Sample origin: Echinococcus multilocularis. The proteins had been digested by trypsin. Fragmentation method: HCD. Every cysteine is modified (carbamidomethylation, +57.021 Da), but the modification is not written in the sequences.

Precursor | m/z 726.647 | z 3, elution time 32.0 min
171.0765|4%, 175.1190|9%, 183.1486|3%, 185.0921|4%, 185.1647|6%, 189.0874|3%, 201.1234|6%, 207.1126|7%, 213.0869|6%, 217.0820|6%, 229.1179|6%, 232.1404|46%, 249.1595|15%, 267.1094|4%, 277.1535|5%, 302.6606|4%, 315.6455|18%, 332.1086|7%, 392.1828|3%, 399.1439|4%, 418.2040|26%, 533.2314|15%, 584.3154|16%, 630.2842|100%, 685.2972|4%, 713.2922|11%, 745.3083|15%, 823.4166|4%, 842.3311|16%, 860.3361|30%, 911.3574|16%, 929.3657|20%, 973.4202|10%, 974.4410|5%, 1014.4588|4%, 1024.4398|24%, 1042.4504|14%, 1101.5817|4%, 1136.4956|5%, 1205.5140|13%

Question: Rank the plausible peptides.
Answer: TDDIMHESIYIDDPDADGR
How sure: almost certain, 99%

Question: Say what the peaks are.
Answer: y1 +R at 175.1190; y2 +G at 232.1404; y4 +AD at 418.2040; y5 +D at 533.2314; y6 +P at 630.2842; y6 2+ at 315.6455; y7 +D at 745.3083; y8 +D at 860.3361; y9 +I at 973.4202; b2 +TD at 217.0820; b3 +D at 332.1086; b6 +IMH at 713.2922; b7 +E at 842.3311; b8 +S at 929.3657; b9 +I at 1042.4504; b10 +Y at 1205.5140; b8-H2O at 911.3574; b9-H2O at 1024.4398; a2 at 189.0874; a6 at 685.2972; a9 at 1014.4588; internal DP-CO at 185.0921; internal SI at 201.1234; internal DP at 213.0869; internal DI at 229.1179; internal IY-CO at 249.1595; internal HE at 267.1094; internal IY at 277.1535; internal YID at 392.1828